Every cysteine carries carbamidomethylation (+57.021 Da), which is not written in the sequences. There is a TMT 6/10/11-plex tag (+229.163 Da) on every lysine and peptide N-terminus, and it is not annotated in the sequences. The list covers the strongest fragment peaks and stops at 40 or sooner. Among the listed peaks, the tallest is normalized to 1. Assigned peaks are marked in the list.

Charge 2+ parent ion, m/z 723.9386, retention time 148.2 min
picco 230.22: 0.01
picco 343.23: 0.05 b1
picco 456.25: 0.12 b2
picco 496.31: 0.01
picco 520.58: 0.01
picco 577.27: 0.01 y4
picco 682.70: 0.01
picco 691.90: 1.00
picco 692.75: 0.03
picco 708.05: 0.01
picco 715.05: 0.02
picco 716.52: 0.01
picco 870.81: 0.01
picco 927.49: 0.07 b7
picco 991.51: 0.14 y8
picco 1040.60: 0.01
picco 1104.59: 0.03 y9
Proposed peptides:
1) LLPGM(ox)LGSGK - 0.80
2) LLP(ox)GMLGSGK - 0.05
3) other - 0.15
Precursor neutral mass: 1445.863 Da

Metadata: The sample was prepared from Rattus norvegicus. Sample conditions: strain: Han Wistar (RjHan:WI); time: 12 weeks on diet; diet: CDAA and CSAA animals mixed in one TMT plex. Cleavage enzyme: trypsin. Fragmentation was carried out by CID, with Orbitrap Fusion Lumos as the instrument. Expect fragment mass errors of up to 0.5 m/z.